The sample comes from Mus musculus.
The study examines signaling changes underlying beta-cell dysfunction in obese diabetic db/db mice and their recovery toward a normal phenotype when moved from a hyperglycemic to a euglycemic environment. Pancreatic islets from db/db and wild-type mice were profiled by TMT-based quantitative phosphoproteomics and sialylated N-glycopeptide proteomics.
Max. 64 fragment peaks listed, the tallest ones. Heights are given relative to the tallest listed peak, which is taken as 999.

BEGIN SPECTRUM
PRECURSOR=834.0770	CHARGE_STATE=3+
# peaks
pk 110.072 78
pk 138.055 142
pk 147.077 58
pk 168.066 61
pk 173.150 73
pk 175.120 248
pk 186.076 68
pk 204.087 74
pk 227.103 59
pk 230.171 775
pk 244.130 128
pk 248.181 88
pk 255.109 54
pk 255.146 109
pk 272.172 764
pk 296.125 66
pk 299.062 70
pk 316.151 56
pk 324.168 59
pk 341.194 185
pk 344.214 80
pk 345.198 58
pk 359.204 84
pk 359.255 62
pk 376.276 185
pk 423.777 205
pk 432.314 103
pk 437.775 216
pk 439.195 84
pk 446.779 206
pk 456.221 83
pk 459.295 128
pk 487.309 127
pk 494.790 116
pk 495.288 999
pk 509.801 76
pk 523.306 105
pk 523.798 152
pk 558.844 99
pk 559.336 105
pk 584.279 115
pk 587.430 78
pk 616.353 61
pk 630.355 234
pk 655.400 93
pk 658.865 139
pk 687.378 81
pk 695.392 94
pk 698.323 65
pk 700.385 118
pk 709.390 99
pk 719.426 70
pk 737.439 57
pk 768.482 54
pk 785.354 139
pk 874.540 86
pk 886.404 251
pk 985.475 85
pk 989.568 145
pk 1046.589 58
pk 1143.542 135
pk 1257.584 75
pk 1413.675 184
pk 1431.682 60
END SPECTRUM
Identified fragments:
175.120: y1
272.172: y2
587.430: b1
874.540: b4
437.775: b4^2
989.568: b5
495.288: b5^2
1046.589: b6
523.798: b6^2
630.355: b8^2
658.865: b9^2
709.390: b10^2
255.146: y2-NH3
341.194: y3-H3PO4
456.221: y4-H3PO4
584.279: y6-H3PO4
698.323: y7-H3PO4
785.354: y8-H3PO4
886.404: y9-H3PO4
985.475: y10-H3PO4
1143.542: y12-H3PO4
1257.584: y13-H3PO4
1413.675: y15-H3PO4
700.385: b10-H2O^2
230.171: intact tag
Proposed peptides: {"[+229.1629]-K[+229.1629]GTEN[+0.9840]GVNGTVTSNGADS[+79.9663]PR": "high"}
Chemical formula: C93[13C]8H169N28[15N]2O41P; Precursor mass error: +3.3 ppm; Intensity explained: 61%; Cleavages seen: 9 of 19